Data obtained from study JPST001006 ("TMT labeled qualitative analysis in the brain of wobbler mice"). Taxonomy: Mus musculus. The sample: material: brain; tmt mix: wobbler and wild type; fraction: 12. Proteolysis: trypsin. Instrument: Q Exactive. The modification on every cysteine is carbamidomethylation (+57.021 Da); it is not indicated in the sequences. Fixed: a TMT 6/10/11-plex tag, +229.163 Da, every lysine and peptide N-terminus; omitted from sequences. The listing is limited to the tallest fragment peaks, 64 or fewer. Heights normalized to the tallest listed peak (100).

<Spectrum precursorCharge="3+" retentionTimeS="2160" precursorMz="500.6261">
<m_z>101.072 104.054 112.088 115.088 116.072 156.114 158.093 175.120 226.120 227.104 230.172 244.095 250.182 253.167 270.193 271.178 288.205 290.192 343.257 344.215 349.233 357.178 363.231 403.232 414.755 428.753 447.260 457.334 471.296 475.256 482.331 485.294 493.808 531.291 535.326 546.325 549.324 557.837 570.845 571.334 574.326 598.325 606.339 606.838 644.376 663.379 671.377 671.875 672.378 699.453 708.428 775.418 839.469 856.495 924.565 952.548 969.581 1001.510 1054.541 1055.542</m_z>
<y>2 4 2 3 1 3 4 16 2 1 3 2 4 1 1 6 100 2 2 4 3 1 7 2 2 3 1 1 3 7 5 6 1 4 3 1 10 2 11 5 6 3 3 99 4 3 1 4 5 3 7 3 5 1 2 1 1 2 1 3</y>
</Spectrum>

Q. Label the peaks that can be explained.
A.
| m/z | ion |
|---|---|
| 175.120 | y1 +R |
| 288.205 | y2 +L |
| 403.232 | y3 +D |
| 531.291 | y4 +Q |
| 644.376 | y5 +L |
| 775.418 | y6 +M |
| 1001.510 | y8 +PE |
| 343.257 | b1 +L |
| 250.182 | b2 2+ +R |
| 363.231 | b4 2+ +PE |
| 856.495 | b5 +M |
| 428.753 | b5 2+ |
| 969.581 | b6 +L |
| 485.294 | b6 2+ |
| 549.324 | b7 2+ +Q |
| 606.838 | b8 2+ +D |
| 663.379 | b9 2+ +L |
| 158.093 | y1-NH3 |
| 270.193 | y2-H2O |
| 271.178 | y2-NH3 |
| 482.331 | b2-NH3 |
| 708.428 | b4-NH3 |
| 839.469 | b5-NH3 |
| 952.548 | b6-NH3 |
| 598.325 | b8-NH3 2+ |
| 227.104 | int. PE |
| 244.095 | int. QD |
| 357.178 | int. LQD |
| 101.072 | Q immonium |
| 104.054 | M immonium |
| 112.088 | R-NH3 immonium |
| 230.172 | cleaved tag |

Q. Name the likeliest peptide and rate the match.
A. LRPEMLQDLR, 0.99

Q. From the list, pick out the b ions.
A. b1, b2, b4, b5, b6, b7, b8 and b9.